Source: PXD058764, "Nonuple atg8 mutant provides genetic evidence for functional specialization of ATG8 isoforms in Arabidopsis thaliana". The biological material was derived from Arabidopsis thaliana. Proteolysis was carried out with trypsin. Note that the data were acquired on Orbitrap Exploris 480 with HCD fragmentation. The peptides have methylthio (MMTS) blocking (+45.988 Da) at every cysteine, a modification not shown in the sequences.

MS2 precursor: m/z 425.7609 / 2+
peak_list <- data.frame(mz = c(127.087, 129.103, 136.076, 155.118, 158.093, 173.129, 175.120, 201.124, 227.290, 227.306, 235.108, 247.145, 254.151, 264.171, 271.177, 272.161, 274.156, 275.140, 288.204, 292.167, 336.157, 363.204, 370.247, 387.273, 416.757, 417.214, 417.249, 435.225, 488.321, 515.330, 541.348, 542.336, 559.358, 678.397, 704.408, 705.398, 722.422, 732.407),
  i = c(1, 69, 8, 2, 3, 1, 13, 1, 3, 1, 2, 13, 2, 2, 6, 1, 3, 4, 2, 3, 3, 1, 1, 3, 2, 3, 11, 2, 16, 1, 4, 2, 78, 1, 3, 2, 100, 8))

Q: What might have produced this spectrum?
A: KYATVIR
Confidence in the match: almost certain, 99%

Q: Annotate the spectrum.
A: 136.076: immonium Y | 158.093: y1-NH3 | 173.129: int. TV-CO | 175.120: y1 | 201.124: int. TV | 235.108: int. YA | 254.151: int. ATV-H2O | 264.171: a2 | 271.177: y2-NH3 | 272.161: int. ATV | 274.156: b2-H2O | 275.140: b2-NH3 | 288.204: y2 | 292.167: b2 | 336.157: int. YAT | 363.204: b3 | 370.247: y3-NH3 | 387.273: y3 | 416.757: precursor-H2O++ | 417.249: precursor-NH3++ | 435.225: int. YATV | 488.321: y4 | 541.348: y5-H2O | 542.336: y5-NH3 | 559.358: y5 | 704.408: y6-H2O | 705.398: y6-NH3 | 722.422: y6

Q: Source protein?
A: Large ribosomal subunit protein uL3z (ARP1, P17094), residues 155 to 161; number of other genes with the same peptide: 3.